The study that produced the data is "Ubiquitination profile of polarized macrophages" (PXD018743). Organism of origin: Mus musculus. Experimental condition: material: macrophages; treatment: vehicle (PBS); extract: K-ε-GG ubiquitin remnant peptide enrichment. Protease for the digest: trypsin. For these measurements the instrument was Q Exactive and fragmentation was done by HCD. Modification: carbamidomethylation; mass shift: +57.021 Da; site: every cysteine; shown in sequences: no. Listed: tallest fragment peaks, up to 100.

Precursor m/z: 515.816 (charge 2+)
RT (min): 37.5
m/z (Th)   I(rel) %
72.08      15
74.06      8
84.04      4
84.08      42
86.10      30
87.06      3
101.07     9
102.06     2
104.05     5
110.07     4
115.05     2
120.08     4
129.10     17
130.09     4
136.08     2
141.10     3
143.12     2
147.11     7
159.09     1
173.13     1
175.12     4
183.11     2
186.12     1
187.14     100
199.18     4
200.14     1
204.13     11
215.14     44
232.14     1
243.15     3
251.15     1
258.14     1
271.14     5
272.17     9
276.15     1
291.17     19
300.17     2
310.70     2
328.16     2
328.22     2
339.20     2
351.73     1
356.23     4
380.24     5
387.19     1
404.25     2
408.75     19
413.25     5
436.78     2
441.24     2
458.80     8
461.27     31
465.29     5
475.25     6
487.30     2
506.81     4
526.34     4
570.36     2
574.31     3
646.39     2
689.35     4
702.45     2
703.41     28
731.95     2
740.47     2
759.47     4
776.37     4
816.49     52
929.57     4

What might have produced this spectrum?
TLLK[+114.0429]GISGK (prob. 0.99)

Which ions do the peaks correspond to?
[(147.11, "y1"), (204.13, "y2"), (291.17, "y3"), (404.25, "y4"), (461.27, "y5"), (703.41, "y6"), (816.49, "y7"), (408.75, "y7^2+"), (929.57, "y8"), (465.29, "y8^2+"), (215.14, "b2"), (328.22, "b3"), (570.36, "b4"), (740.47, "b6"), (129.10, "y1-H2O"), (130.09, "y1-NH3"), (186.12, "y2-H2O"), (74.06, "a1"), (187.14, "a2"), (506.81, "parent-H2O^2+"), (258.14, "internal-GIS"), (272.17, "internal-K[+114.0429]G-CO"), (300.17, "internal-K[+114.0429]G"), (356.23, "internal-LK[+114.0429]"), (413.25, "internal-LK[+114.0429]G"), (526.34, "internal-LLK[+114.0429]G"), (84.08, "immonium K-NH3"), (86.10, "immonium L/I")]

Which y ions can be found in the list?
y1, y2, y3, y4, y5, y6, y7 and y8.